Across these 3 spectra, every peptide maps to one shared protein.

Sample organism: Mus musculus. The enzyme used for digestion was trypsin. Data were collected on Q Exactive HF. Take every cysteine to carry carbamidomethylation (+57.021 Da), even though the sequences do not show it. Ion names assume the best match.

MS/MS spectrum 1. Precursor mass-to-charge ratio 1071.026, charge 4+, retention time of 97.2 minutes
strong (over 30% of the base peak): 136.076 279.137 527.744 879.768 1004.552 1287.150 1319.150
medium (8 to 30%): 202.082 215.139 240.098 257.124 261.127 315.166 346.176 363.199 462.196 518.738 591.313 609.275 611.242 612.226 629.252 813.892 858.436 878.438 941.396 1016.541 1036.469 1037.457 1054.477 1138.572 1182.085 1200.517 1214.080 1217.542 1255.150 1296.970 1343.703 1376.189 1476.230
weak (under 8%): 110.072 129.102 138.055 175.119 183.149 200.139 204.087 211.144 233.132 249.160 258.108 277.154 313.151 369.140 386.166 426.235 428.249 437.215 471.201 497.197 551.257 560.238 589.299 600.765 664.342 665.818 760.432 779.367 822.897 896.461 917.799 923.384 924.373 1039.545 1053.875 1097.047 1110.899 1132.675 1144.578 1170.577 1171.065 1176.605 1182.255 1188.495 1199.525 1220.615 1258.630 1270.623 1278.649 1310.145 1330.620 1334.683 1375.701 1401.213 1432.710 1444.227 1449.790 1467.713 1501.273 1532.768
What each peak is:
175.12	y1
363.20	y3
760.43	y7
1004.55	y9
1449.79	y13
1097.05	y19 2+
1214.08	y21 2+
1270.62	y22 2+
1319.15	y23 2+
879.77	y23 3+
1375.70	y24 2+
1432.71	y25 2+
1476.23	y26 2+
1532.77	y27 2+
257.12	b2
386.17	b3
629.25	b5
941.40	b8
1054.48	b9
1217.54	b10
1330.62	b11
346.18	y3-NH3
1182.09	y21-CH4SO 2+
1287.15	y23-CH4SO 2+
1310.15	y23-H2O 2+
1444.23	y26-CH4SO 2+
1467.71	y26-NH3 2+
240.10	b2-NH3
369.14	b3-NH3
497.20	b4-NH3
611.24	b5-H2O
612.23	b5-NH3
923.38	b8-H2O
924.37	b8-NH3
1036.47	b9-H2O
1037.46	b9-NH3
1199.53	b10-H2O
1200.52	b10-NH3
183.15	int(LP-CO)
202.08	int(SN)
211.14	int(LP)
233.13	int(M[Oxidation]L-CO)
249.16	int(LY-CO)
258.11	int(QE)
261.13	int(M[Oxidation]L)
277.15	int(LY)
313.15	int(PTN)
315.17	int(ISN)
426.24	int(PTNL)
428.25	int(ISNL)
560.24	int(PLSM[Oxidation]D)
589.30	int(PTNLY)
136.08	Imm-Y
Best hit: QQEQDPTNLYISNLPLSM[Oxidation]DEQELEGM[Oxidation]LKPFGQVISTR (0.99)

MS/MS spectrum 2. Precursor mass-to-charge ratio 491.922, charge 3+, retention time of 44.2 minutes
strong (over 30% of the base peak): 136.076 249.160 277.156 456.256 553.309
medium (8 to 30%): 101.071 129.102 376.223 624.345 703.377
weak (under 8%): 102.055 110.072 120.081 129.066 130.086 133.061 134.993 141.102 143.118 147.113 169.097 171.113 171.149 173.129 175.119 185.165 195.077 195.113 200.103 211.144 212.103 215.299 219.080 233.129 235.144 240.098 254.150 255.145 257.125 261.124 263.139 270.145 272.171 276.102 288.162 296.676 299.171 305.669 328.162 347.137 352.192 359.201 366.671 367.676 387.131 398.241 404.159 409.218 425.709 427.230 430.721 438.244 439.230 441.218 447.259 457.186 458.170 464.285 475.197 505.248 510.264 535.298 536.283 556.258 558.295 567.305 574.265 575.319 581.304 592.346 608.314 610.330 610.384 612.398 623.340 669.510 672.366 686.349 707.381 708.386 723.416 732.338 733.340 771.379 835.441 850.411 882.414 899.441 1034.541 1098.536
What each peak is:
175.12	y1
272.17	y2
359.20	y3
456.26	y4
553.31	y5
624.35	y6
771.38	y7
899.44	y8
1098.54	y10
277.16	b2
376.22	b3
447.26	b4
575.32	b5
703.38	b6
850.41	b7
255.15	y2-NH3
438.24	y4-H2O
439.23	y4-NH3
535.30	y5-H2O
536.28	y5-NH3
707.38	y7-CH4SO
835.44	y8-CH4SO
882.41	y8-NH3
441.22	y8-H2O 2+
505.25	y9-H2O 2+
1034.54	y10-CH4SO
558.30	b5-NH3
686.35	b6-NH3
249.16	a2
141.10	int(AP-CO)
143.12	int(VA-CO)
169.10	int(AP)
171.11	int(VA)
195.11	int(PP)
200.10	int(AQ)
219.08	int(M[Oxidation]A)
235.14	int(YV-CO)
257.13	int(QQ)
263.14	int(YV)
276.10	int(QM[Oxidation])
299.17	int(VAQ)
328.16	int(AQQ)
347.14	int(QM[Oxidation]A)
404.16	int(QQM[Oxidation])
427.23	int(VAQQ)
475.20	int(AQQM[Oxidation])
101.07	Imm-Q
136.08	Imm-Y
Best hit: LYVAQQM[Oxidation]APPSPR (0.99)

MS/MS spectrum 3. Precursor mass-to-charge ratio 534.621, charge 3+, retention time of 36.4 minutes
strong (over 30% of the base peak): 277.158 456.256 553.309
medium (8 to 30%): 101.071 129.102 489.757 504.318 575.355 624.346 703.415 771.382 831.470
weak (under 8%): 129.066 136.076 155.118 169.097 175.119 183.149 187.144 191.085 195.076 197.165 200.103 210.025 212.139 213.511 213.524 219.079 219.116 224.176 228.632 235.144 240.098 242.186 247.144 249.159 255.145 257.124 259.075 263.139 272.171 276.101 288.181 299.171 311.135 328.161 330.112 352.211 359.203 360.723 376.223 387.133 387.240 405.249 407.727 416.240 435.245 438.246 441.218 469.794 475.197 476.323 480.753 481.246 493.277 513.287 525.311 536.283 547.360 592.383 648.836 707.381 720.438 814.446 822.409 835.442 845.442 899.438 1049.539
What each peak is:
175.12	y1
272.17	y2
359.20	y3
456.26	y4
228.63	y4 2+
553.31	y5
277.16	y5 2+
624.35	y6
771.38	y7
899.44	y8
242.19	b2
405.25	b3
504.32	b4
575.36	b5
288.18	b5 2+
703.42	b6
352.21	b6 2+
831.47	b7
416.24	b7 2+
489.76	b8 2+
1049.54	b9
255.15	y2-NH3
438.25	y4-H2O
536.28	y5-NH3
707.38	y7-CH4SO
835.44	y8-CH4SO
441.22	y8-H2O 2+
224.18	b2-H2O
387.24	b3-H2O
814.45	b7-NH3
407.73	b7-NH3 2+
480.75	b8-H2O 2+
481.25	b8-NH3 2+
476.32	a4
547.36	a5
513.29	precursor-CH4SO 3+
169.10	int(AP)
191.09	int(M[Oxidation]A-CO)
200.10	int(AQ)
219.08	int(M[Oxidation]A)
235.14	int(YV-CO)
257.12	int(QQ)
263.14	int(YV)
276.10	int(QM[Oxidation])
299.17	int(VAQ)
328.16	int(AQQ)
376.22	int(LYV)
475.20	int(AQQM[Oxidation])
101.07	Imm-Q
136.08	Imm-Y
Best hit: KLYVAQQM[Oxidation]APPSPR (0.99)

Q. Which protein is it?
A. RNA-binding motif, single-stranded-interacting protein 2 (Rbms2, Q8VC70).

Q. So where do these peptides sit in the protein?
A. KLYVAQQMAPPSPR (22-35), LYVAQQMAPPSPR (23-35), QQEQDPTNLYISNLPLSMDEQELEGMLKPFGQVISTR (131-167).

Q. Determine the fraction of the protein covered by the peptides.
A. 51 out of 383 residues (13%).